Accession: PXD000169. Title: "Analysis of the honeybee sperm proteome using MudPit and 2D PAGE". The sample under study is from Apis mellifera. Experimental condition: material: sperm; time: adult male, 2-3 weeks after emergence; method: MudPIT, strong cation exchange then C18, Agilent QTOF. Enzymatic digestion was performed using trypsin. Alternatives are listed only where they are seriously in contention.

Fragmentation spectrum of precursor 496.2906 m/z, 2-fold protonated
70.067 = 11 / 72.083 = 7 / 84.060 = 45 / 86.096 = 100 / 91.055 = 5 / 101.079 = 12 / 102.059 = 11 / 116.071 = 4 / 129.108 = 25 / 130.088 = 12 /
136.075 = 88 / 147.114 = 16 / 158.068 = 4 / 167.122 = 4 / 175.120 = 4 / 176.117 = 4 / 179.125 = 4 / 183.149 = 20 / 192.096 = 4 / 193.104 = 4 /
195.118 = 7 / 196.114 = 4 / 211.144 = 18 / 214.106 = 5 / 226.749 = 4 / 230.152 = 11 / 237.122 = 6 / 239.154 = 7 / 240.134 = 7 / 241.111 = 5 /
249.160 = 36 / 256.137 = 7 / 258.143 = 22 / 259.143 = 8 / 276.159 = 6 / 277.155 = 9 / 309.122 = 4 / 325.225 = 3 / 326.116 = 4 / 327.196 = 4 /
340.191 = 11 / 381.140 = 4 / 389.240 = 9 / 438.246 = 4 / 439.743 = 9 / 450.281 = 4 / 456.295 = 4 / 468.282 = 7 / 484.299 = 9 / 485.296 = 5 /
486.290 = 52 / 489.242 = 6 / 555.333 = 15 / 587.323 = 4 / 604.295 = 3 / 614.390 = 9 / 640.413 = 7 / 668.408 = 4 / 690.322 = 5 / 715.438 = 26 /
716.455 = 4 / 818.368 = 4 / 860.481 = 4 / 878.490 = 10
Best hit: LYTKPLEK (very strong)
PTMs: none | Molecular formula: C47H78N10O13 | Explained intensity: 64% | Bond coverage: 7 of 7 | Source protein: pyruvate dehydrogenase (acetyl-transferring) (LOC100578735, A0A7M7H141) | Peptide ends: one end was not made by the enzyme | Order not shown by the fragments: none
Ions assigned: 70.067: imm P | 86.096: imm L/I | 130.088: y1-NH3 | 136.075: imm Y | 147.114: y1 | 183.149: internal PL-CO | 211.144: internal PL | 230.152: internal TK | 249.160: a2 | 258.143: y2-H2O | 259.143: b2-H2O | 276.159: y2 | 277.155: b2 | 340.191: internal PLE | 389.240: y3 | 439.743: y7^2+ | 468.282: y4-H2O | 486.290: y4 | 614.390: y5 | 715.438: y6 | 716.455: b6 | 860.481: y7-H2O | 878.490: y7